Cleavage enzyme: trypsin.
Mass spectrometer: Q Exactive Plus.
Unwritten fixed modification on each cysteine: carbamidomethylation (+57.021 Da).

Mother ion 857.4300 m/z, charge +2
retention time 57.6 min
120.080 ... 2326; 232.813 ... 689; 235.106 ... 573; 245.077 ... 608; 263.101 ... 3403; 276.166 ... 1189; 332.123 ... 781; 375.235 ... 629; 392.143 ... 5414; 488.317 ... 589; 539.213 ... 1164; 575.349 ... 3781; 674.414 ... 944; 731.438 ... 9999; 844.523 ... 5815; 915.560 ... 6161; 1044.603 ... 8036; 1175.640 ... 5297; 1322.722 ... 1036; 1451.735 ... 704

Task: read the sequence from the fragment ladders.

The precursor ion at m/z 857.4300 carries charge 2+, so its neutral mass is 1712.845 Da.

y series, C-terminal residue first, counted from water plus a proton (19.018):
y2 276.166: +257.148 = a mass that would fit E + K, or R + T
y3 375.235: +99.069 = V
y4 488.317: +113.082 = L/I
y5 575.349: +87.032 = S
y6 674.414: +99.065 = V
y7 731.438: +57.024 = G
y8 844.523: +113.085 = L/I
y9 915.560: +71.037 = A
y10 1044.603: +129.043 = E
y11 1175.640: +131.037 = M
y12 1322.722: +147.082 = F
The gap from the last y ion to the whole peptide (MH+) is 391.13, which corresponds to an unresolved gap

b ladder (N-terminus first), start = proton (1.007):
b2 263.101: +262.094 = a mass that would fit D + F, or M + M
b3 392.143: +129.042 = E
b4 539.213: +147.070 = F

These singly charged ions give only part of the sequence: <262.094>EFMEALGVSLV<257.148>. Mass does not tell L from I, so L stands for either.

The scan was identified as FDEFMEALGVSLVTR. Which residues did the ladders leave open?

FD accounts for the 262.094 gap (calc. 262.095).
TR accounts for the 257.148 gap (calc. 257.149).
Whole peptide: calculated 1712.844 Da, measured 1712.845.

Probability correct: 99%
Fragment assignments: 731.438 [y7] | 1044.603 [y10] | 915.560 [y9] | 844.523 [y8] | 392.143 [b3] | 1175.640 [y11] | 575.349 [y5] | 263.101 [b2] | 120.080 [imm F] | 276.166 [y2] | 539.213 [b4] | 1322.722 [y12] | 674.414 [y6] | 1451.735 [y13] | 375.235 [y3] | 245.077 [internal DE] | 488.317 [y4] | 235.106 [a2]